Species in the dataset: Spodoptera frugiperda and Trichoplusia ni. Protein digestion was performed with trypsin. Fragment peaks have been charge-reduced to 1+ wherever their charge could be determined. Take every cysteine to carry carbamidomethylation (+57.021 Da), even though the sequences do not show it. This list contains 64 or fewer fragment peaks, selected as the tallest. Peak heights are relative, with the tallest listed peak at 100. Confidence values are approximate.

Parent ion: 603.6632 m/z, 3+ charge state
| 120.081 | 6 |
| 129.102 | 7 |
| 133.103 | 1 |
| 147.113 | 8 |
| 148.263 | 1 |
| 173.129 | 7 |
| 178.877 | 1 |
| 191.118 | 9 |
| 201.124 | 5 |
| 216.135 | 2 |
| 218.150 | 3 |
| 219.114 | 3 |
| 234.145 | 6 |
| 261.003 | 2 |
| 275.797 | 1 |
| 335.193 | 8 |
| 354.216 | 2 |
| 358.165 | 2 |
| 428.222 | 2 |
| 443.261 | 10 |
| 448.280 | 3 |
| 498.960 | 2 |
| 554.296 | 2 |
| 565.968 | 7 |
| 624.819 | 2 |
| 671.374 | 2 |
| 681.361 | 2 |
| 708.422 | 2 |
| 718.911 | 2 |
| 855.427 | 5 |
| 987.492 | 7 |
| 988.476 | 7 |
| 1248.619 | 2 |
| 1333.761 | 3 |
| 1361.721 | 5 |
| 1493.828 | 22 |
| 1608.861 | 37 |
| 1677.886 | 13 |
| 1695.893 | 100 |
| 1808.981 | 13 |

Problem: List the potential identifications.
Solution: {"ISDGTVKREDLFITSK": "98%"}

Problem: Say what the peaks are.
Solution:
120.081 → F immonium
129.102 → y1-H2O
147.113 → y1
173.129 → a2
201.124 → b2
216.135 → y2-H2O
234.145 → y2
335.193 → y3
448.280 → y4
565.968 → y15+++
681.361 → b12++
708.422 → y6
718.911 → y12++
1361.721 → b12
1493.828 → y13
1608.861 → y14
1677.886 → y15-H2O
1695.893 → y15
1808.981 → parent